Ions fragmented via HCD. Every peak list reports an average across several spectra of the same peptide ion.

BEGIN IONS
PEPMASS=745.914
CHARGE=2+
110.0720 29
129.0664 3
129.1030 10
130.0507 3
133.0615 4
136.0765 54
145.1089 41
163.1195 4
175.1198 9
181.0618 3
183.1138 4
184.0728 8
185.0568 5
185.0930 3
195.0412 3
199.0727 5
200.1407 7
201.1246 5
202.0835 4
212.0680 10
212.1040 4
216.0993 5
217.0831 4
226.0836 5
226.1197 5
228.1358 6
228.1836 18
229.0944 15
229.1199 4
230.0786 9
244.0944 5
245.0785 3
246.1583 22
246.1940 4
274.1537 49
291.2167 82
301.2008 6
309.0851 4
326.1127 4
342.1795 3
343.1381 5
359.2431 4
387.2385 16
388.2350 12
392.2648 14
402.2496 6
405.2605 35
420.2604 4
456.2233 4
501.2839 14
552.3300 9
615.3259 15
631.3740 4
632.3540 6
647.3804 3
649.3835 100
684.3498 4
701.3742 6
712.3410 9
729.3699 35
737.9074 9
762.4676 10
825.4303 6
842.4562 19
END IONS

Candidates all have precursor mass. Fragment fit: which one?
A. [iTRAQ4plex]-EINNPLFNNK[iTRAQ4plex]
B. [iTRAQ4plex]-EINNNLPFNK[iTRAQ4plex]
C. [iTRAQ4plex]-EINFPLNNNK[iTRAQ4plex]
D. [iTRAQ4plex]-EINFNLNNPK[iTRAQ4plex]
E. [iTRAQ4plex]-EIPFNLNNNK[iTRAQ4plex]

[iTRAQ4plex]-EINNNLPFNK[iTRAQ4plex], labeled B.

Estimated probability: 0.99
Fragment assignments:
145.11	intact tag
200.14	int IN-CO
228.14	int IN
229.09	int NN
246.16	a1
274.15	b1
291.22	y1
342.18	int INN
343.14	int NNN
359.24	a2
387.24	b2
388.24	y2-NH3
405.26	y2
456.22	int INNN
501.28	b3
552.33	y3
615.33	b4
631.37	y4-H2O
632.35	y4-NH3
649.38	y4
701.37	a5
712.34	b5-NH3
729.37	b5
762.47	y5
825.43	b6-NH3
842.46	b6